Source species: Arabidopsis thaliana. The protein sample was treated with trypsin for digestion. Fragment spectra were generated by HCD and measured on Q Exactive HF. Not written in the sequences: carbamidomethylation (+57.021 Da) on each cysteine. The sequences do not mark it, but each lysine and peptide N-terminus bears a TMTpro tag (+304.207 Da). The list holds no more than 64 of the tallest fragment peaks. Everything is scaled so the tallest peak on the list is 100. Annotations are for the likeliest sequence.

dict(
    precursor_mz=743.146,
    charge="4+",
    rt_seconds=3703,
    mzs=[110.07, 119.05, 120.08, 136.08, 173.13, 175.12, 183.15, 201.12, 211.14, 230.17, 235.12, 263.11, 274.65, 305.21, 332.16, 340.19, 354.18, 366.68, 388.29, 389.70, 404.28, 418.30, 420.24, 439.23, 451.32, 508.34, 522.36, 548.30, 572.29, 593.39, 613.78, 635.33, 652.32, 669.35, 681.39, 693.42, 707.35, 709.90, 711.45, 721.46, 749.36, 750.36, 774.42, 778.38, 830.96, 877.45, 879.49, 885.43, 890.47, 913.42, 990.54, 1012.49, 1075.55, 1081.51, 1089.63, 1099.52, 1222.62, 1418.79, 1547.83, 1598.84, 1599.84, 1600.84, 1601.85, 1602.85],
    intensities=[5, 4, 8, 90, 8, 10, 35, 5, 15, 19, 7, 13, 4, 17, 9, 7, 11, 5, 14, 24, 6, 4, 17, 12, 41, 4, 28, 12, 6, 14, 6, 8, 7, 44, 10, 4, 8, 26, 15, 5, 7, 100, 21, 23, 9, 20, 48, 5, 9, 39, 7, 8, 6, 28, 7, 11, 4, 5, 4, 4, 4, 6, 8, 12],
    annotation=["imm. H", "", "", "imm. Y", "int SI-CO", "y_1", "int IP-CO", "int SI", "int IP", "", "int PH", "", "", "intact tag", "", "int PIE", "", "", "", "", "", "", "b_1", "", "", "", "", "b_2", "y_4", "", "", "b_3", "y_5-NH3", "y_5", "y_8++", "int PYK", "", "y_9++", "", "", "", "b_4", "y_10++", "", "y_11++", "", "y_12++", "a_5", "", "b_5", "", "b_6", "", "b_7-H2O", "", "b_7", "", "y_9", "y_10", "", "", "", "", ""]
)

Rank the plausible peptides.
DQSDYVSIPIEGPYKPPHYR - confident

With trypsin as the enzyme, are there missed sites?
No.

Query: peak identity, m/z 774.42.
Identity of m/z 774.42: y_10++ - the last 10 residues (EGPYKPPHYR), charge 2+.